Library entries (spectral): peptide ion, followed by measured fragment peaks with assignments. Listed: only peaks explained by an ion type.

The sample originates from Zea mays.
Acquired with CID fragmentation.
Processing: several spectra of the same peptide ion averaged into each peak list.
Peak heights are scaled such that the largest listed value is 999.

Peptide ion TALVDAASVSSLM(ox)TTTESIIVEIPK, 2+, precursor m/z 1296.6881
244.159; 136 y2
286.160; 147 b3
385.241; 151 b4
486.277; 331 y4
500.276; 136 b5
553.293; 146 b6-18
571.291; 153 b6
585.358; 446 y5
698.431; 641 y6
729.363; 237 b8
810.428; 999 b9-18
811.503; 167 y7
898.543; 400 y8
915.454; 257 b10
1027.585; 227 y9
1097.563; 123 b12-18
1229.674; 170 y11
1460.745; 123 y13-17
Posterior probability: 99%

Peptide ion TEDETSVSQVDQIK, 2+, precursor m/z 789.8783
231.093; 154 b2
346.117; 192 b3
433.148; 72 internal DETS
447.164; 253 a4
457.153; 156 b4-18
475.162; 259 b4
503.274; 174 y4
558.199; 114 b5-18
576.207; 360 b5
602.341; 149 y5
645.227; 233 b6-18
663.242; 152 b6
730.390; 237 y6
744.291; 309 b7-18
762.308; 236 b7
780.869; 227 precursor-18^2
781.356; 152 precursor-17^2
817.431; 999 y7
849.346; 105 b8
916.495; 254 y8
1003.535; 368 y9
1058.449; 57 b10-18
1076.460; 111 b10
1104.571; 271 y10
1233.627; 100 y11
1348.648; 146 y12
Posterior probability: 99%